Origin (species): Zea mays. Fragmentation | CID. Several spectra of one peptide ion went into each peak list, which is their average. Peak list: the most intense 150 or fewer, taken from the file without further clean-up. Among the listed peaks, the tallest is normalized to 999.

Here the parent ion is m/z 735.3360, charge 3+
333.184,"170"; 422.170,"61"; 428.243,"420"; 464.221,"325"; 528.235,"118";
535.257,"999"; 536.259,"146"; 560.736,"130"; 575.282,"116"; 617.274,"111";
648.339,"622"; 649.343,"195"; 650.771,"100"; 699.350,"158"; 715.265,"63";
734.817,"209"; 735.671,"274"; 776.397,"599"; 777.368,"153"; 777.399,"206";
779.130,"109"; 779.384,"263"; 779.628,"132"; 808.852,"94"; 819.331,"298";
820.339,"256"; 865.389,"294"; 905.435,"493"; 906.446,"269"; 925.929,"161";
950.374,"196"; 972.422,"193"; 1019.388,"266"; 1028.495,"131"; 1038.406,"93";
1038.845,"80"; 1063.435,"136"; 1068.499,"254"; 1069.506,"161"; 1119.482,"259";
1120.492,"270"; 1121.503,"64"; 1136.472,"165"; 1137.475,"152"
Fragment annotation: 333.184 y_3+ +GTR, 464.221 y_4+ +M, 535.257 y_5+ +A, 648.339 y_6+ +L, 776.397 y_7+ +Q, 905.435 y_8+ +E, 1068.499 y_9+ +Y, 819.331 b_7+, 950.374 b_8+ +M, 1136.472 b_10+ +SV, 575.282 y_10-H2O++, 1019.388 b_9-H2O+, 536.259 y_5+ isotope, 649.343 y_6+ isotope, 777.399 y_7+ isotope, 820.339 b_7+ isotope, 906.446 y_8+ isotope, 1069.506 y_9+ isotope, 1137.475 b_10+ isotope
Top hit: PFAQC[Carbamidomethyl]QSMSVYEQLAMGTR (almost certain, 99%)
PTMs: carbamidomethylation on C5
Formula: C93H146N26O30S3
Share of listed intensity explained: 59%
Cleavages seen: 9 of 18